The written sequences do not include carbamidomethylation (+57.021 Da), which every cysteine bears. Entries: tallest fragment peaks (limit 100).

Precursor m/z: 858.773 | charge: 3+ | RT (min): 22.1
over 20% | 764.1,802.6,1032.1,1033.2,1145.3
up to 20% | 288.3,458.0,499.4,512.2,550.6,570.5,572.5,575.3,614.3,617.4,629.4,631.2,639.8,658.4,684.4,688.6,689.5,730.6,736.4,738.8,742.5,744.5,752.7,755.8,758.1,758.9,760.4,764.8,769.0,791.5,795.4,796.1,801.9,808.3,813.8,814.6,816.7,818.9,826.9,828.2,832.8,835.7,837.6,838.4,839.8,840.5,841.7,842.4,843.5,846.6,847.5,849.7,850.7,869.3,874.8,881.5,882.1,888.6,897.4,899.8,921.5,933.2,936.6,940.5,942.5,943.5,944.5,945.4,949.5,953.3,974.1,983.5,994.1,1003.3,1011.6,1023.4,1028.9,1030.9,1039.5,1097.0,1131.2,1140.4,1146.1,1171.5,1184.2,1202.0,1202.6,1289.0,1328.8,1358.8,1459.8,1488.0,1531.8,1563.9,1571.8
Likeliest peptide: GLDPEPTQPGTVKNPTEAATAPASPK
How sure: secure, 99%
Modified residues: none
Calculated monoisotopic mass: 2573.2973 Da
Share of listed intensity explained: 36%
Observed mass: 2573.297 Da
Order not shown by the fragments: P4-E5, P9-P15, A19-A21, P22-K26
Labelled peaks: 499.4 y5, 512.2 b5, 742.5 y8, 764.1 y23 3+, 795.4 y9-H2O, 802.6 y24 3+, 839.8 y25 3+, 869.3 y18 2+, 881.5 b17 2+, 933.2 y19 2+, 942.5 y10, 983.5 y20 2+, 1032.1 y21 2+, 1145.3 y23 2+, 1202.6 y24 2+, 1531.8 b15

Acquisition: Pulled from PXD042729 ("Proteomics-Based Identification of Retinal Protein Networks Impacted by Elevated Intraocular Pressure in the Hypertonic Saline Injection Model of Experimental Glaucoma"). Source species: Rattus norvegicus. Retinal protein extraction, reduction, alkylation and trypsin digestion; nanoLC on a 15 cm EASY-Spray PepMap C18 column with a 2 h gradient; data-dependent CID MS/MS on an LTQ Orbitrap Velos Pro; two technical repeats per sample. Experimental condition: strain: Brown Norway; material: retina; health: ocular hypertension; treatment: hypertonic saline episcleral vein injection; time: 3 weeks after ocular hypertension. Protein cleavage by trypsin. Source instrument: LTQ Orbitrap Velos. Fragment masses are of low resolution, good to about 0.5 m/z.